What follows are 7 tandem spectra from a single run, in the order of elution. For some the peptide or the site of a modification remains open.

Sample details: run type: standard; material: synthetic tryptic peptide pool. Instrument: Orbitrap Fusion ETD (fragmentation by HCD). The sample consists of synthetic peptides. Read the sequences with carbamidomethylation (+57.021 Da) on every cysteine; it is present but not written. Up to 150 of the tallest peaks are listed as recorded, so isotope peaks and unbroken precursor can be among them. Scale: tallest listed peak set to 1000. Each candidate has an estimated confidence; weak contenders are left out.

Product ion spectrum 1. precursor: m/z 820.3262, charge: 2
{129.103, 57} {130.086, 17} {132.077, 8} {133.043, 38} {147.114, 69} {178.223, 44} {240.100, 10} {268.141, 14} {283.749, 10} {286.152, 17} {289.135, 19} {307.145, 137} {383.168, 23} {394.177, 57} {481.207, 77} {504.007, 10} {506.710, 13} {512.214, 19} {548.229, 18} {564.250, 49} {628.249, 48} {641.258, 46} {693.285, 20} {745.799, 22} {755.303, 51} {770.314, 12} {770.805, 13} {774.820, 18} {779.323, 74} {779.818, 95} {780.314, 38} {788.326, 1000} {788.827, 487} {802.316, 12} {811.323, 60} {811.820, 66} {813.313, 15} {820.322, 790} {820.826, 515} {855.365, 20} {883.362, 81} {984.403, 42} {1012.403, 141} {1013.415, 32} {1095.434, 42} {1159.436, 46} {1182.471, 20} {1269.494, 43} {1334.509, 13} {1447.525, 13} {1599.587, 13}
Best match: ERD(-h2o)EENQEM(ox)SSCK, 50% / ERDE(-h2o)ENQEM(ox)SSCK, 20% / ERDEE(-h2o)NQEM(ox)SSCK, 15% / something else, 15%
Localization is not certain.
Annotated peaks (first sequence): y1-H2O+ (129.103); y1-NH3+ (130.086); C(cam) immonium (133.043); y1+ (147.114); b2-H2O+ (268.141); b2+ (286.152); y2-H2O+ (289.135); y2+ (307.145); b3+ (383.168); y3+ (394.177); y4+ (481.207); b8++ (506.710); b4+ (512.214); y5-CH4SO+ (564.250); y5+ (628.249); b5+ (641.258); y6-CH4SO+ (693.285); b6+ (755.303); precursor-CH4SO++ (788.326); precursor-CH4SO++ isotope (788.827); precursor-H2O++ (811.323); precursor-NH3++ (811.820); precursor++ (820.322); precursor++ isotope (820.826); a7+ (855.365); b7+ (883.362); a8+ (984.403); b8+ (1012.403); b8+ isotope (1013.415); b9-CH4SO+ (1095.434); b9+ (1159.436); b10-CH4SO+ (1182.471); b11-CH4SO+ (1269.494)

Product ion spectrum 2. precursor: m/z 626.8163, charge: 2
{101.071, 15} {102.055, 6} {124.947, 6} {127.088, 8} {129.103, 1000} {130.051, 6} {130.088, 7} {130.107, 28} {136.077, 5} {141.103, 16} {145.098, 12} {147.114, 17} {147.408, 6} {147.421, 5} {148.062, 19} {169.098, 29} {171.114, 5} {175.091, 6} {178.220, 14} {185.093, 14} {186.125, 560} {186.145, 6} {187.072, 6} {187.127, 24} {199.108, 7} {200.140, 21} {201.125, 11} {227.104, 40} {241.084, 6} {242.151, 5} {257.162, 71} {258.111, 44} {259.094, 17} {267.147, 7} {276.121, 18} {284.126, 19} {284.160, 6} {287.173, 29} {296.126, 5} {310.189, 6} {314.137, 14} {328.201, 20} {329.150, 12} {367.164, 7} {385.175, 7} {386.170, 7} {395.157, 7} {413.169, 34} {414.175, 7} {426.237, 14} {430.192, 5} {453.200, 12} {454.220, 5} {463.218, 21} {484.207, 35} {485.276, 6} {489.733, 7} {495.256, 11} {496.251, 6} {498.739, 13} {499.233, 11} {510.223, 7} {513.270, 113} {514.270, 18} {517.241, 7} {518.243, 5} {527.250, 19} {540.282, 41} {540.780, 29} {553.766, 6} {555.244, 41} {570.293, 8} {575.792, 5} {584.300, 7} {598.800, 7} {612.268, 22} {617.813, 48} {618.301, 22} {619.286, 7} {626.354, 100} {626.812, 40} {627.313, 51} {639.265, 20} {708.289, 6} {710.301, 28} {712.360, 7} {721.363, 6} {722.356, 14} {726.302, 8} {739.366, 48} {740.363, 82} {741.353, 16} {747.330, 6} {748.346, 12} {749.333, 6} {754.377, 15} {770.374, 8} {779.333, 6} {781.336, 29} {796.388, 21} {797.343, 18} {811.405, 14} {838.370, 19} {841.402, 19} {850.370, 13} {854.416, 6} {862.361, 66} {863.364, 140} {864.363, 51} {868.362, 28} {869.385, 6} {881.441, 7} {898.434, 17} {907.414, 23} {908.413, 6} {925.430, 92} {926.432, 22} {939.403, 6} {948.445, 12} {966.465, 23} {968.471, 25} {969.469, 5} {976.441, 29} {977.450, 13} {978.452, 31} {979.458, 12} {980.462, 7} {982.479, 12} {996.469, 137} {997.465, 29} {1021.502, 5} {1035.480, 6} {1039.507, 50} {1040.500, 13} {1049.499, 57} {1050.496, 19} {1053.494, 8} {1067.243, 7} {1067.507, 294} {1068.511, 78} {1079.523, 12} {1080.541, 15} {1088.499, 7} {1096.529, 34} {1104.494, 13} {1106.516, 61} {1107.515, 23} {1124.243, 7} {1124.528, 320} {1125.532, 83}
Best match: not identified

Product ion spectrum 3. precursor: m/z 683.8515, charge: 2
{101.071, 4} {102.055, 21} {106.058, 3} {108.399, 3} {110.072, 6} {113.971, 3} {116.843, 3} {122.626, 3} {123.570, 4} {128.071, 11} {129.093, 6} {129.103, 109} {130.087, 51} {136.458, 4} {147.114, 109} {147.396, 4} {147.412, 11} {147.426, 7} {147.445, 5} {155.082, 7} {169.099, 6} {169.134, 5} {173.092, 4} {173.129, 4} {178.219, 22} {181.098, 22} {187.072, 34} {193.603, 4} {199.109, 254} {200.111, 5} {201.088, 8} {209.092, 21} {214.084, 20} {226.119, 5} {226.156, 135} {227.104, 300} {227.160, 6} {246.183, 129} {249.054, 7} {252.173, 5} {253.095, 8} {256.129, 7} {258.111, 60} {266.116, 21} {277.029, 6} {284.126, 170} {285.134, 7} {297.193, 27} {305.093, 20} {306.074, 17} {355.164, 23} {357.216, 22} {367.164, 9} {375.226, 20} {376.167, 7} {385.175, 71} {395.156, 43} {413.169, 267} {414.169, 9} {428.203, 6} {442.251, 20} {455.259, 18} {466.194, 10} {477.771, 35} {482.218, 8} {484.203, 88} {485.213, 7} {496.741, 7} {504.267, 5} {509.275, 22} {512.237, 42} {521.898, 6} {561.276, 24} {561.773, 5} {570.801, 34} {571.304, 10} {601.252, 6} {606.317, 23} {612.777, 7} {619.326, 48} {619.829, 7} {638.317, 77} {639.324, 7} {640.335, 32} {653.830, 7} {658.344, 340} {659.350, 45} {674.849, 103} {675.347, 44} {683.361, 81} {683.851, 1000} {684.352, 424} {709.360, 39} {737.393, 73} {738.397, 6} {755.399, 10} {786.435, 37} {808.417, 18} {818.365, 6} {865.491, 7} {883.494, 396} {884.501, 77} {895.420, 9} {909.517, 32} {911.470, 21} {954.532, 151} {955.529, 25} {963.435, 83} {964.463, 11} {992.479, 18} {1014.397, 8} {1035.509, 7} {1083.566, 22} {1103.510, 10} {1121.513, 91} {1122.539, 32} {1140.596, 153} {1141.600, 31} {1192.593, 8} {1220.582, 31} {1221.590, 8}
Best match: (+26)-EAGEAPKPGEEVK, 80% / something else, 20%
Annotated peaks: E immonium (102.055); a1+ (128.071); y1-H2O+ (129.103); y1-NH3+ (130.087); y1+ (147.114); internal PG (155.082); internal AP (169.099); internal EA-CO (173.092); internal GE (187.072); a2+ (199.109); a2+ isotope (200.111); internal EA (201.088); b2-H2O+ (209.092); internal PK (226.156); b2+ (227.104); internal PK isotope (227.160); y2+ (246.183); a3+ (256.129); internal AGE (258.111); b3-H2O+ (266.116); b3+ (284.126); b3+ isotope (285.134); internal APK (297.193); internal GEAP (355.164); y3-H2O+ (357.216); y3+ (375.226); a4+ (385.175); b4-H2O+ (395.156); b4+ (413.169); b4+ isotope (414.169); y8++ (442.251); b5-H2O+ (466.194); y9++ (477.771); b5+ (484.203); b5+ isotope (485.213); b10++ (496.741); y4+ (504.267); internal PKPGE (509.275); internal PGEEV (512.237); y11++ (570.801); y11++ isotope (571.304); y12++ (606.317); internal PKPGEE (638.317); internal PKPGEE isotope (639.324); y6-H2O+ (640.335); y6+ (658.344); y6+ isotope (659.350); precursor-H2O++ (674.849); precursor-H2O++ isotope (675.347); precursor++ (683.851); precursor++ isotope (684.352); b7+ (709.360); y7+ (786.435); y8-H2O+ (865.491); y8+ (883.494); y8+ isotope (884.501); y9+ (954.532); y9+ isotope (955.529); b10+ (992.479); y10+ (1083.566); b11-H2O+ (1103.510); b11+ (1121.513); y11+ (1140.596); y11+ isotope (1141.600); a12+ (1192.593); b12+ (1220.582); b12+ isotope (1221.590)

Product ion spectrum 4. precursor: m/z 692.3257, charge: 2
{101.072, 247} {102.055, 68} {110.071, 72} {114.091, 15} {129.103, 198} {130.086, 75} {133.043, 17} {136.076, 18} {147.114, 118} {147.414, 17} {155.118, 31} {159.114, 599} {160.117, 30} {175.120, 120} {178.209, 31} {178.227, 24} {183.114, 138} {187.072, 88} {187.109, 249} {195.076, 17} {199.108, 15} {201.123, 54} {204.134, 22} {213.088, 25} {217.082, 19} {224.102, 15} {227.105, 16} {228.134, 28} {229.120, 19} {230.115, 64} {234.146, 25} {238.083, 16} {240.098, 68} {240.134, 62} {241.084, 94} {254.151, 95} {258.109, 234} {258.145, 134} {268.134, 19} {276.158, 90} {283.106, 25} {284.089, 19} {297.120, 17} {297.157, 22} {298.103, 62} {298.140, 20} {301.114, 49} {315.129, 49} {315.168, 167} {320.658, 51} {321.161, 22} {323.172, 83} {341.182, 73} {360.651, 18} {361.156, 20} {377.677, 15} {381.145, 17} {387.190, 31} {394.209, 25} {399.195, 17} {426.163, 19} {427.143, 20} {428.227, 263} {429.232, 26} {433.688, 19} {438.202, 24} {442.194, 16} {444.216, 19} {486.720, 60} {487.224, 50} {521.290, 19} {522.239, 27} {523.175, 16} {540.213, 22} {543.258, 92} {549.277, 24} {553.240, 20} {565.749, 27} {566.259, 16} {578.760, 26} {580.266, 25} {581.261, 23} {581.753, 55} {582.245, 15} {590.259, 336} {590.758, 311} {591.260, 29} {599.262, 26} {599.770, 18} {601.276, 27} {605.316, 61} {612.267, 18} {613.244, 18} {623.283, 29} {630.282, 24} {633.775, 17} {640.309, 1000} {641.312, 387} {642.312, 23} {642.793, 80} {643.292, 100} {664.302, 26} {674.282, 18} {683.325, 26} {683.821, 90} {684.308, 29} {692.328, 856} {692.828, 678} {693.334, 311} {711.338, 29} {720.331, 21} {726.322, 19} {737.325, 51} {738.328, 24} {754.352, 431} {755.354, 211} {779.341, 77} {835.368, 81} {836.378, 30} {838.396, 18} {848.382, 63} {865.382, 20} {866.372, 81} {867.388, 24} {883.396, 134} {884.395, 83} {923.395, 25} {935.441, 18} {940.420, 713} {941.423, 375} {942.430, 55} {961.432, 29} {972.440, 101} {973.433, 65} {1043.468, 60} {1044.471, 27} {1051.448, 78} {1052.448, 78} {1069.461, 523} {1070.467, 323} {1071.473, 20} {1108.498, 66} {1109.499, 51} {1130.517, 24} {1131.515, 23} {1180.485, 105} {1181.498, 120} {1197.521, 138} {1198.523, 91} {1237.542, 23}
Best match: (+26)-VGASAHDDSLEEK, 35% / something else, 65%
Annotated peaks: E immonium (102.055); H immonium (110.071); y1-H2O+ (129.103); y1-NH3+ (130.086); y1+ (147.114); a2+ (155.118); b2+ (183.114); internal ASA (230.115); b3+ (254.151); y2-H2O+ (258.145); y2+ (276.158); b4-H2O+ (323.172); b4+ (341.182); y3-H2O+ (387.190); b5-H2O+ (394.209); b9++ (433.688); y8++ (486.720); y8++ isotope (487.224); a6+ (521.290); y9++ (522.239); b6+ (549.277); y10++ (565.749); y10++ isotope (566.259); y11++ (601.276); y5+ (605.316); b7+ (664.302); precursor-H2O++ (683.325); precursor-NH3++ (683.821); precursor++ (692.328); precursor++ isotope (692.828); precursor++ 2nd isotope (693.334); y6+ (720.331); b8+ (779.341); y7+ (835.368); y7+ isotope (836.378); b9+ (866.372); b9+ isotope (867.388); b10-H2O+ (961.432); y8+ (972.440); y8+ isotope (973.433); y9+ (1043.468); y9+ isotope (1044.471); b11+ (1108.498); b11+ isotope (1109.499); y10+ (1130.517); y10+ isotope (1131.515); b12+ (1237.542)

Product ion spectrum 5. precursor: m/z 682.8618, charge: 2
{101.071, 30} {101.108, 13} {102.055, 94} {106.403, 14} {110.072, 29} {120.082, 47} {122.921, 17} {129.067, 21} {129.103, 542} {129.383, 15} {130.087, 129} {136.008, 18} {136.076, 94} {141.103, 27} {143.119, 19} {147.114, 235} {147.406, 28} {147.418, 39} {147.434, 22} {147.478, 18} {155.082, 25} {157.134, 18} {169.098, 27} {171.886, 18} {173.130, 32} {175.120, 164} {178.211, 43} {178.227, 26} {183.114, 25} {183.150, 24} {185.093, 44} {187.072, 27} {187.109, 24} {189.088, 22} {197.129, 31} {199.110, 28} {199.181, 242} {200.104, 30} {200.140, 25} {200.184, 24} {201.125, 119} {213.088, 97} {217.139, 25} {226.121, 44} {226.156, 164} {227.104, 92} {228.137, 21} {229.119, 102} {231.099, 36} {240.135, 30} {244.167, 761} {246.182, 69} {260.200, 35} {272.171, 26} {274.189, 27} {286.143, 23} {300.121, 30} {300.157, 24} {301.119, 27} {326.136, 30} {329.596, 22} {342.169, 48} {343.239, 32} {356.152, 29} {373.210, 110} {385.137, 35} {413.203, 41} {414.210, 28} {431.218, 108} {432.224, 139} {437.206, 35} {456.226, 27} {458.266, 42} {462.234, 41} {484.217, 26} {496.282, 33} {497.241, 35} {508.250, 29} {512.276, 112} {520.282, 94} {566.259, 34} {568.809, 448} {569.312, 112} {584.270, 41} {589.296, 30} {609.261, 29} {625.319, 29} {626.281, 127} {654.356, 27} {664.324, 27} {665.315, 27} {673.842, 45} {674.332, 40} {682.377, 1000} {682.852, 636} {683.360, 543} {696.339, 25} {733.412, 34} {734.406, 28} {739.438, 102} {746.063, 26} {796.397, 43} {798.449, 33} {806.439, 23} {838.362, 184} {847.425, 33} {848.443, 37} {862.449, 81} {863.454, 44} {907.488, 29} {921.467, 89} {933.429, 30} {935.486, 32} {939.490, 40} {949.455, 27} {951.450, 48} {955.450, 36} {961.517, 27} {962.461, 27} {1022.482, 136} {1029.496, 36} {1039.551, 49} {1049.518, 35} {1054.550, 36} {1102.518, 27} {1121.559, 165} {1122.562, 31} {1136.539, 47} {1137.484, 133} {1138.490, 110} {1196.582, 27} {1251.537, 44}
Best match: E(-h2o)AKGEEPDIAVPK, 70% / EAKGE(-h2o)EPDIAVPK, 10% / EAKGEE(-h2o)PDIAVPK, 10%
Localization is not certain.
Annotated peaks (first sequence): K immonium (101.108); E immonium (102.055); y1-H2O+ (129.103); y1-NH3+ (130.087); y1+ (147.114); a2+ (155.082); y2-H2O+ (226.156); y2+ (244.167); internal DIA (300.157); y3+ (343.239); internal EEP (356.152); internal PDIAV (496.282); b5+ (497.241); b6-NH3+ (609.261); b6+ (626.281); precursor++ (682.852); precursor++ isotope (683.360); y7+ (739.438); b8+ (838.362); b9-H2O+ (933.429); b9+ (951.450); b10+ (1022.482); y10+ (1054.550); b11+ (1121.559); b11+ isotope (1122.562)

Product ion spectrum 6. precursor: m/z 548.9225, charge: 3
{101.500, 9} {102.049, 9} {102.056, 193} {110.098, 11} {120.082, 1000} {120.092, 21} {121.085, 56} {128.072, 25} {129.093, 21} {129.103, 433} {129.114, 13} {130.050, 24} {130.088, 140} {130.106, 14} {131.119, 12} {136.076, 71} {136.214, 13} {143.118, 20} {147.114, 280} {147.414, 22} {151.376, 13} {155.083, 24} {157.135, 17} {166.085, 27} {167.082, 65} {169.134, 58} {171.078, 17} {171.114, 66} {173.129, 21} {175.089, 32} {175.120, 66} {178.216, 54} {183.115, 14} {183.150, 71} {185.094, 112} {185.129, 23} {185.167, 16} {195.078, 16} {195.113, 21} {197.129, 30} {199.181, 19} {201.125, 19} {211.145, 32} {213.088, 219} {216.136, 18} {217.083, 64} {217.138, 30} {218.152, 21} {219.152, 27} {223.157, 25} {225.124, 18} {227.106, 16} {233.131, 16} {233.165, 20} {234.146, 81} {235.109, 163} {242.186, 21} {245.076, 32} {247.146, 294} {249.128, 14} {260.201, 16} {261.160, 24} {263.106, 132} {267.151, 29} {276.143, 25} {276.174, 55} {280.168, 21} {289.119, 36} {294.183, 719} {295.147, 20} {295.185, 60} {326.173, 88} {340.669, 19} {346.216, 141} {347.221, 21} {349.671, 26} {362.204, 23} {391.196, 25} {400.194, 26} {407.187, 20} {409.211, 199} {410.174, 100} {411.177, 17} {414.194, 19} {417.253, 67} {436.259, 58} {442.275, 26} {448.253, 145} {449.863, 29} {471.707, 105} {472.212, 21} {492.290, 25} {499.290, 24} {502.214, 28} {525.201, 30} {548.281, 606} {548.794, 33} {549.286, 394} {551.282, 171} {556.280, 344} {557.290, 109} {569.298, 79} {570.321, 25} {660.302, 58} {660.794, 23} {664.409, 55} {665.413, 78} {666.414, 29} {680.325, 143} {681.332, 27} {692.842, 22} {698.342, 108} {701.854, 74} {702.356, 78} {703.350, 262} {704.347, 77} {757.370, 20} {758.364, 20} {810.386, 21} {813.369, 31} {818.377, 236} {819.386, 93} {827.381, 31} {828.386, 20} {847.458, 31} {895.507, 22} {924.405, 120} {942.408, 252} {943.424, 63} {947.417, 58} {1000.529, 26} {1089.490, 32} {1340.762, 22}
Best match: (+26)-EGLKDEEDFFDFK, 85% / something else, 15%
Calculated monoisotopic mass: 1643.7355 Da
Precursor error: +6.2 ppm
Annotated peaks: E immonium (102.056); F immonium (120.082); F immonium isotope (121.085); a1+ (128.072); y1-H2O+ (129.103); y1-NH3+ (130.088); internal GL-CO (143.118); y1+ (147.114); internal GL (171.114); a2+ (185.094); b2-H2O+ (195.078); b2+ (213.088); internal DE-CO (217.083); internal DF-CO (235.109); internal LK (242.186); internal DE (245.076); internal DF (263.106); internal FF-CO (267.151); b5-H2O++ (276.143); y2-H2O+ (276.174); y2+ (294.183); internal FF (295.147); y2+ isotope (295.185); b3+ (326.173); b6-H2O++ (340.669); b6++ (349.671); y3-H2O+ (391.196); y3+ (409.211); internal DFF (410.174); internal DFF isotope (411.177); b7++ (414.194); b4-H2O+ (436.259); b8++ (471.707); b8++ isotope (472.212); internal KDEE (502.214); internal DFFD (525.201); b5-H2O+ (551.282); y4+ (556.280); y4+ isotope (557.290); b5+ (569.298); y10++ (660.302); y10++ isotope (660.794); b6-H2O+ (680.325); b6-H2O+ isotope (681.332); b6+ (698.342); y5+ (703.350); y5+ isotope (704.347); y6+ (818.377); y6+ isotope (819.386); b7+ (827.381); b7+ isotope (828.386); b8-H2O+ (924.405); b8+ (942.408); b8+ isotope (943.424); y7+ (947.417); b9+ (1089.490)

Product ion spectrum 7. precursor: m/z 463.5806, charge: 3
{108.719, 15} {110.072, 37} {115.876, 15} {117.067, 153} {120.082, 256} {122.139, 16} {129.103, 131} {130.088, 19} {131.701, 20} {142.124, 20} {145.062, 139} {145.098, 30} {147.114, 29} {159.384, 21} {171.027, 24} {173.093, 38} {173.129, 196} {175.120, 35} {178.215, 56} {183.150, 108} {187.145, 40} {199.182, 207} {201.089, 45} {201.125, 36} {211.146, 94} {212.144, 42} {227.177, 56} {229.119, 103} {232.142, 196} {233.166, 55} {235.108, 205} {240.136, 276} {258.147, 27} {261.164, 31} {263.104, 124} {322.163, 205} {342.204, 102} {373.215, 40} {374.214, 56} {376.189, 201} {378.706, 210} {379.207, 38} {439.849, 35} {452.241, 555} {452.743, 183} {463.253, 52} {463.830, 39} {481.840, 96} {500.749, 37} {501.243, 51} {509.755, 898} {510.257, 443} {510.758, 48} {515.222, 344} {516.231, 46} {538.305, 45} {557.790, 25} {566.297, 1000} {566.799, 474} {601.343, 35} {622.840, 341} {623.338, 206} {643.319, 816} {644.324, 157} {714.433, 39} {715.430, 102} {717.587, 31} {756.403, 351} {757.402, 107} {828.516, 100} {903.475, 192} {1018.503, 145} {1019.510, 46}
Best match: GSLLDFLKD(-h2o)GEGR, 60% / GSLLDFLKDGE(-h2o)GR, 30%
Localization is not certain.
Annotated peaks (first sequence): a2+ (117.067); F immonium (120.082); b2+ (145.062); internal SL-CO (173.129); y1+ (175.120); internal LL-CO (199.182); internal SL (201.125); internal LL (227.177); internal LD (229.119); y2+ (232.142); internal FL-CO (233.166); internal DF-CO (235.108); b3-H2O+ (240.136); b3+ (258.147); internal FL (261.164); internal DF (263.104); y6++ (322.163); internal LLD (342.204); internal LDF (376.189); y7++ (378.706); y7++ isotope (379.207); y8++ (452.241); y8++ isotope (452.743); y9-H2O++ (500.749); y9-NH3++ (501.243); y9++ (509.755); y9++ isotope (510.257); y9++ 2nd isotope (510.758); y5+ (515.222); y5+ isotope (516.231); y10++ (566.297); y10++ isotope (566.799); y11++ (622.840); y11++ isotope (623.338); y6+ (643.319); y6+ isotope (644.324); y7+ (756.403); y7+ isotope (757.402); y8+ (903.475); y9+ (1018.503); y9+ isotope (1019.510)